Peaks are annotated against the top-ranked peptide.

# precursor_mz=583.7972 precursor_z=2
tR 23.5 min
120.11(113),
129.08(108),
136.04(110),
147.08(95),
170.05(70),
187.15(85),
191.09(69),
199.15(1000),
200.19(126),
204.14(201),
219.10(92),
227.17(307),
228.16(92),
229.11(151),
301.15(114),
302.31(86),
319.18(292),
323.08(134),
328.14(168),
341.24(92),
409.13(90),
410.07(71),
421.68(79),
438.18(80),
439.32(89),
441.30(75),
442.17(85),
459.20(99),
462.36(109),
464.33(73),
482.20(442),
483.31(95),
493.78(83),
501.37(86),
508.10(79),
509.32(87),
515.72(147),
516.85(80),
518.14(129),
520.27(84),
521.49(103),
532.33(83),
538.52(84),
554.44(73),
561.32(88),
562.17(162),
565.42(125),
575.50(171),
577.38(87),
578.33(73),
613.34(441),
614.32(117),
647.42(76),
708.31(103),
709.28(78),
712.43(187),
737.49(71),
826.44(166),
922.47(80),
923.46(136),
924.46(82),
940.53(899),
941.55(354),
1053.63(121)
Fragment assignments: y1-H2O = 129.08 | imm. Y = 136.04 | y1 = 147.08 | y2-NH3 = 187.15 | a2 = 199.15 | y2 = 204.14 | b2 = 227.17 | y3-H2O = 301.15 | y3 = 319.18 | b3 = 341.24 | b4-NH3 = 438.18 | y4-H2O = 464.33 | y4 = 482.20 | y4 iso1 = 483.31 | b5 = 554.44 | y5 = 613.34 | y5 iso1 = 614.32 | y6 = 712.43 | y7 = 826.44 | y8-H2O = 922.47 | y8-NH3 = 923.46 | y8-NH3 iso1 = 924.46 | y8 = 940.53 | y8 iso1 = 941.55 | y9 = 1053.63
Potential peptides:
#1 LINNVMYDGK (99%)
Monoisotopic mass: 1165.5801 Da | Share of listed intensity explained: 60% | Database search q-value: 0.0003 | Source protein: Small ribosomal subunit protein uS7 (rpsG, B8I5N6) | Position in protein: 26-35 | Protein's organism: Ruminiclostridium cellulolyticum | Neutral mass: 1165.580 Da | Residues whose order the peaks leave open: none

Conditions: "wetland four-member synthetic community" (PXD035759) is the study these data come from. The sample: organism: Ruminiclostridium cellulolyticum + Desulfovibrio vulgaris + Methanospirillum hungatei + Methanosaeta concilii; strain: H10 + Hildenborough + JF-1 + GP6; material: cells (quad-culture cell pellet); medium: modified VM medium with 10 g/L cellulose. Proteins were subjected to digestion with trypsin. Spectra from LTQ Orbitrap Elite, fragmentation method HCD. Fragment m/z values are accurate only to about 0.5.